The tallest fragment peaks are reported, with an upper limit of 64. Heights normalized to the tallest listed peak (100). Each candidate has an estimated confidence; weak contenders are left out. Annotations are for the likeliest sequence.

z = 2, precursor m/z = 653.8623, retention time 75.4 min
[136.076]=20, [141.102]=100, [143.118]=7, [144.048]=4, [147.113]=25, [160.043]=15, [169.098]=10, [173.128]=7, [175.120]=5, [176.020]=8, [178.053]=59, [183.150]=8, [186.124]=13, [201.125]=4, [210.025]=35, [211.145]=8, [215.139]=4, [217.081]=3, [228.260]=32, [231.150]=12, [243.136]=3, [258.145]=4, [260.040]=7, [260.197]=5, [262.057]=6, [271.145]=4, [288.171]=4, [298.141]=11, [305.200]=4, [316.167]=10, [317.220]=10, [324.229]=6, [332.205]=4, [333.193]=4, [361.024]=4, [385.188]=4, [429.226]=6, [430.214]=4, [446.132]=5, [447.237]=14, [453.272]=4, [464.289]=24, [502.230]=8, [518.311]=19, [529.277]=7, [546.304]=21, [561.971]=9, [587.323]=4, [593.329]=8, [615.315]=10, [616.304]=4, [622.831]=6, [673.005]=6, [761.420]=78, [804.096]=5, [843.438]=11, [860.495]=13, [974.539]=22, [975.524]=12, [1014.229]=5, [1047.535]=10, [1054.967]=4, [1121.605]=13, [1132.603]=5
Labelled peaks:
| m/z | ion |
|---|---|
| 147.11 | y1 |
| 186.12 | b1 |
| 260.20 | y2 |
| 298.14 | internal-PAE |
| 305.20 | a2 |
| 316.17 | b2-17 |
| 317.22 | y3 |
| 333.19 | b2 |
| 429.23 | b3-18 |
| 430.21 | b3-17 |
| 447.24 | b3 |
| 464.29 | y4 |
| 502.23 | internal-PAEFG |
| 518.31 | a4 |
| 529.28 | b4-17 |
| 546.30 | b4 |
| 593.33 | y5 |
| 615.32 | internal-PAEFGL |
| 761.42 | y7 |
| 843.44 | b7 |
| 860.50 | y8 |
| 974.54 | y9 |
| 1047.54 | b9 |
| 1121.61 | y10 |
Best hit: [+57.0215]-KFNVPAEFGLK (likely) or K[+57.0215]FNVPAEFGLK (long shot)
The site of the modification is ambiguous.

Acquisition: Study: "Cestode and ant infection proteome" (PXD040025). Sampled organism(s): Temnothorax nylanderi. Peptides were produced with trypsin as the protease. Fragmentation was carried out by HCD, with Q Exactive HF as the instrument.